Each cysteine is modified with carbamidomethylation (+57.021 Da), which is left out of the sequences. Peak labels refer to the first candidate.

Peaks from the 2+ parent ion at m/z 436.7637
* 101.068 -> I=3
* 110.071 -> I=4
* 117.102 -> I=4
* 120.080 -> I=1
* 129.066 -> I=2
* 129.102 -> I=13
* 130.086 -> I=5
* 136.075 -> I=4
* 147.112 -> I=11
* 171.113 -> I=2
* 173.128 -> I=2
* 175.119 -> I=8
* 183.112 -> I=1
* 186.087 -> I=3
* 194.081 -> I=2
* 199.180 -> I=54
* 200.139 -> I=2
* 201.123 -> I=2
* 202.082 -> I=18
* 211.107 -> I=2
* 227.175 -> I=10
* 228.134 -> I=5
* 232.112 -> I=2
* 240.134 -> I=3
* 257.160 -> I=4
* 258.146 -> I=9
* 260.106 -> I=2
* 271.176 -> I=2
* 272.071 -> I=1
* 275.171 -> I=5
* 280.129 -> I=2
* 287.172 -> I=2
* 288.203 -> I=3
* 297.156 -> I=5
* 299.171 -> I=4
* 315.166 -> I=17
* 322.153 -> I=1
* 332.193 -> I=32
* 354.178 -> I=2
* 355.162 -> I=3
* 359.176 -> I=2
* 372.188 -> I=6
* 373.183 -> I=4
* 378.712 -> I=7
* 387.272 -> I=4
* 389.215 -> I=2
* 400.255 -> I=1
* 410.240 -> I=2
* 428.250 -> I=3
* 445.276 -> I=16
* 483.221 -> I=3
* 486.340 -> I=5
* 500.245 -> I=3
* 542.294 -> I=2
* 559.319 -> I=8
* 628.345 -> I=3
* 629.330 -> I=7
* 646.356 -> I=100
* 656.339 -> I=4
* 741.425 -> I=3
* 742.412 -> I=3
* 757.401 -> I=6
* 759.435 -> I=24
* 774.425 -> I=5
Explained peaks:
y1-H2O	129.102
y1-NH3	130.086
y1	147.112
int. IG	171.113
int. LS-CO	173.128
int. LS-H2O	183.112
int. GQ	186.087
a2	199.180
int. NI-CO	200.139
int. LS	201.123
int. SN	202.082
b2	227.175
int. NI	228.134
y2-H2O	257.160
y2-NH3	258.146
y2	275.171
int. IGQ	299.171
y3-NH3	315.166
y3	332.193
int. SNIG	372.188
a4	400.255
b4-H2O	410.240
b4	428.250
y4	445.276
y5-NH3	542.294
y5	559.319
y6-H2O	628.345
y6-NH3	629.330
y6	646.356
y7-H2O	741.425
y7-NH3	742.412
y7	759.435
Proposed sequence: LLSNIGQK
Match probability: 99%
Modifications: none
Calculated mass: 871.5127 Da
Share of listed intensity explained: 78%
Bond coverage: 7 of 7
From protein: Aminopeptidase (g.39303, A0A1B6FHQ9)
Order not shown by the fragments: none

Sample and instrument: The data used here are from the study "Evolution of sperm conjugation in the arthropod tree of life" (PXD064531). Recorded for this sample: organism: Cuerna striata; material: spermatostyles (pooled from several males); extract: SDS-PAGE gel slice, in-gel tryptic digest; fraction: gel slice 3. Protease used: trypsin. Measurements were performed with Orbitrap Fusion Lumos as the instrument.